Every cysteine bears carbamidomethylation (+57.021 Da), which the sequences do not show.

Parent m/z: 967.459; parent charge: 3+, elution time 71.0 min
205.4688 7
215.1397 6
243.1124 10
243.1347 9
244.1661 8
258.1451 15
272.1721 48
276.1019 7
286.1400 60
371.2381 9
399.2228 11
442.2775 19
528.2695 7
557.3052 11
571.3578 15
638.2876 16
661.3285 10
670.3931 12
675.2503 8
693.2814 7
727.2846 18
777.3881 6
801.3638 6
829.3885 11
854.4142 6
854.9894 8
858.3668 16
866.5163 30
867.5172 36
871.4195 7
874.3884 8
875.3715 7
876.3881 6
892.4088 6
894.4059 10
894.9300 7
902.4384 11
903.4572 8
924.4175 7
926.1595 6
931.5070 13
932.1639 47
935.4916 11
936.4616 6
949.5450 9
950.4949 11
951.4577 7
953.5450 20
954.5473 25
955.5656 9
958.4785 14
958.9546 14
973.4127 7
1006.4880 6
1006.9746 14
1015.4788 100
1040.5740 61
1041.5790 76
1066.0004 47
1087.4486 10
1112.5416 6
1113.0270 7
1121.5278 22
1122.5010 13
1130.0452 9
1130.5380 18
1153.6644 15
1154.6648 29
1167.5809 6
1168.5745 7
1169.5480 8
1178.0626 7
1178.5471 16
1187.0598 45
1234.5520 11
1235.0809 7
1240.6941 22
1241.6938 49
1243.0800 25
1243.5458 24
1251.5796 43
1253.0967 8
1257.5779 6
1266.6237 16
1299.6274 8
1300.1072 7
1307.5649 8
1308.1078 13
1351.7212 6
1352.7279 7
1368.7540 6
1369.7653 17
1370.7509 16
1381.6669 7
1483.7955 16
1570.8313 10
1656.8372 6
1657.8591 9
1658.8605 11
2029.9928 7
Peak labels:
1167.5809	y10
1381.6669	y12
1656.8372	y14
902.4384	y15^2+
2029.9928	y17
1015.4788	y17^2+
1066.0004	y18^2+
1130.0452	y19^2+
1187.0598	y20^2+
1251.5796	y21^2+
1308.1078	y22^2+
286.1400	b3
399.2228	b4
528.2695	b5
871.4195	b8
1006.4880	y17-H2O^2+
1006.9746	y17-NH3^2+
1121.5278	y19-NH3^2+
1178.0626	y20-H2O^2+
1178.5471	y20-NH3^2+
1243.0800	y21-NH3^2+
1299.6274	y22-NH3^2+
951.4577	b9-NH3
258.1451	a3
1130.5380	y19^2+ 13C
1168.5745	y10 13C
Interpretation: DGLLENQTPEFFQDVCKPKYSGTLN (0.90)
Modified residues: only the fixed ones; Calculated monoisotopic mass: 2899.3698 Da; Share of listed intensity explained: 33%; Protein: Fatty acid synthase (FASN, P49327); Organism: Homo sapiens; Cleavage: one end was not made by the enzyme

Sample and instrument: This sample is of Homo sapiens origin. Enzyme: trypsin. Peptides were fragmented with HCD and the spectra were recorded on Q Exactive HF.